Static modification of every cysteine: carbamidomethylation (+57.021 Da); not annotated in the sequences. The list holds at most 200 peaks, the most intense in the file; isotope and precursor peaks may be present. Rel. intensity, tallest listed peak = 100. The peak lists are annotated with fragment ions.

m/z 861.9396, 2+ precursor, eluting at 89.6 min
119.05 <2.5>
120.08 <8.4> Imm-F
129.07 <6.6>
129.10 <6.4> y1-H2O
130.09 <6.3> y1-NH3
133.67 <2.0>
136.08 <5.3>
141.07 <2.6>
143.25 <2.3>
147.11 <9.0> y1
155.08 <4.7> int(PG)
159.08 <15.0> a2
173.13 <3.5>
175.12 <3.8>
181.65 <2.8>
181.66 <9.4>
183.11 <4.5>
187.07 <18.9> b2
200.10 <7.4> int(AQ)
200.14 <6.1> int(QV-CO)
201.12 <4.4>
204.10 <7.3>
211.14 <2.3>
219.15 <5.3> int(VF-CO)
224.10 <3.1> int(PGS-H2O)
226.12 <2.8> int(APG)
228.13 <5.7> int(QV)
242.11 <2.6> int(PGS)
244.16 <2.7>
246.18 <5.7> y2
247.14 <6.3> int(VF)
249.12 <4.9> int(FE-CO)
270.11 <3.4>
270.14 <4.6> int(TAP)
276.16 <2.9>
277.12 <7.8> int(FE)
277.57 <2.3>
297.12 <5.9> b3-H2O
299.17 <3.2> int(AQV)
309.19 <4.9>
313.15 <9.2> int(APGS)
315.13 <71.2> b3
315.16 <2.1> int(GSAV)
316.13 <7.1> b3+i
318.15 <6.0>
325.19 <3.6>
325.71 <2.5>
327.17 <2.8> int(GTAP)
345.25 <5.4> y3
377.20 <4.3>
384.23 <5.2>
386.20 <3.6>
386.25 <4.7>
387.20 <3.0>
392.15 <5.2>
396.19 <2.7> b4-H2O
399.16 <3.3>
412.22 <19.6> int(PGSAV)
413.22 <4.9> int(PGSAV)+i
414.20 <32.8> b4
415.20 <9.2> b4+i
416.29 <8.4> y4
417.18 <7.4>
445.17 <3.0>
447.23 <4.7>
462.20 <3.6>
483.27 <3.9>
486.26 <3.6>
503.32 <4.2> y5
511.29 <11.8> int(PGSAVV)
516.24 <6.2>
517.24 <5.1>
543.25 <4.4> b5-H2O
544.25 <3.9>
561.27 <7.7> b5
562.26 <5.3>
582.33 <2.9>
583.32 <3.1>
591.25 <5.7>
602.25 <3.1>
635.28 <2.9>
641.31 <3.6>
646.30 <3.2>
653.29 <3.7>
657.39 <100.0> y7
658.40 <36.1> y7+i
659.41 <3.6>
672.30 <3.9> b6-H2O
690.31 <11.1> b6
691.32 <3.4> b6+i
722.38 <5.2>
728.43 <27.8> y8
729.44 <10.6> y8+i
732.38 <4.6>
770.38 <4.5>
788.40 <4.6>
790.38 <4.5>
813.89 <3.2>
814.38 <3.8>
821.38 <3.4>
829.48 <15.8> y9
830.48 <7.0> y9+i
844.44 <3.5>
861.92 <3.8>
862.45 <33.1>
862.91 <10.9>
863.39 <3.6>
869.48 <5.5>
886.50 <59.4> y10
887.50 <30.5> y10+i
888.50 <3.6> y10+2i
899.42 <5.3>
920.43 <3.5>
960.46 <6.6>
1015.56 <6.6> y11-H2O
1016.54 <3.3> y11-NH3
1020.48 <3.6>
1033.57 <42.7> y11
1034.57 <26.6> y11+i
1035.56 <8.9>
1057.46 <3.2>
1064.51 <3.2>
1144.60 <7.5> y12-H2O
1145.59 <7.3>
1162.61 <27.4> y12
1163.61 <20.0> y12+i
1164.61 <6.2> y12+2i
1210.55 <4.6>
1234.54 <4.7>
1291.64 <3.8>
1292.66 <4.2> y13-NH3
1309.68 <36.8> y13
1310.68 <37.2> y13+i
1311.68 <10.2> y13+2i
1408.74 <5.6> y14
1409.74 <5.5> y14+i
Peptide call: DAQVFEFGTAPGSAVVK, very strong, 99%
Molecular formula: C78H119N19O25
Matched intensity: 72%
Cleavages seen: 14 of 16
Protein match: Seven-bladed beta-propeller protein Rv1057 (Rv1057, O53405)
Protein positions: 15-31
Neutral mass: 1721.865 Da
Residues whose order the peaks leave open: D1-A2, P11-G12

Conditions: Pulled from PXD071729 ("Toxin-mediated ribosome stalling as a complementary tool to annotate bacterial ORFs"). Source species: Mycobacterium tuberculosis H37Rv. Proteolysis was carried out with trypsin. What were the spectra measured on? Orbitrap Eclipse.